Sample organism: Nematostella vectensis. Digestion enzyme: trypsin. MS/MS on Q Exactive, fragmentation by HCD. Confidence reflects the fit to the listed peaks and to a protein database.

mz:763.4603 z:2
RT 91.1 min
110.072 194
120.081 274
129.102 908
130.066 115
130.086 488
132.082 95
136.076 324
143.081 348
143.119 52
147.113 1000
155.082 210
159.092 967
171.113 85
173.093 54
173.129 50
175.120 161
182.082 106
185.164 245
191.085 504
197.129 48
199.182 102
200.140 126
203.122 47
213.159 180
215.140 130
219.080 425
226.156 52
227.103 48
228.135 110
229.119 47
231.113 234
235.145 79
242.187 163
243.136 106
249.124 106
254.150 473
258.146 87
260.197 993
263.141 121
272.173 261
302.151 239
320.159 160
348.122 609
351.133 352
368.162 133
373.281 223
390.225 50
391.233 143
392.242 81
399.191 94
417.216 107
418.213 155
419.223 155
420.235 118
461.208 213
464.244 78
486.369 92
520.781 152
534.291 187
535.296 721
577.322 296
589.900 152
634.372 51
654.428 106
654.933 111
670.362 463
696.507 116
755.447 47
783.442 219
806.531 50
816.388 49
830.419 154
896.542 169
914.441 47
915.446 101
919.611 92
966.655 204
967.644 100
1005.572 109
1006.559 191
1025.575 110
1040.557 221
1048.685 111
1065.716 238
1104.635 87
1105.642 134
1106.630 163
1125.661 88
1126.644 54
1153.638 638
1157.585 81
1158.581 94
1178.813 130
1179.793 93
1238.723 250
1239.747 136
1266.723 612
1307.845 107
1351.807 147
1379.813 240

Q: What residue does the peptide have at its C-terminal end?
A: K (lysine).

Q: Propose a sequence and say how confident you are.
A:
1) SMEIVNRPLLILK [99%]

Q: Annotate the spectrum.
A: y1 147.113, y2 260.197, y3 373.281, y4 486.369, y6 696.507, y8 966.655, y9 1065.716, y10 1178.813, y10++ 589.900, y11 1307.845, y11++ 654.428, b2 219.080, b3 348.122, b4 461.208, b7 830.419, b8++ 464.244, b9 1040.557, b9++ 520.781, b10 1153.638, b10++ 577.322, b11 1266.723, b12 1379.813, y1-H2O 129.102, y1-NH3 130.086, y2-H2O 242.187, y9-NH3 1048.685, a2 191.085, a11 1238.723, a12 1351.807, y11++ 13C 654.933

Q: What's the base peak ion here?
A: It is y1 at m/z 147.113: the last residue (K), charge 1+.

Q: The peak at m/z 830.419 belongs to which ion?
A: Peak m/z 830.419 -> b7: the first 7 residues (SMEIVNR), charge 1+.

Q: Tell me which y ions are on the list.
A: y1, y2, y3, y4, y6, y8, y9, y10 and y11.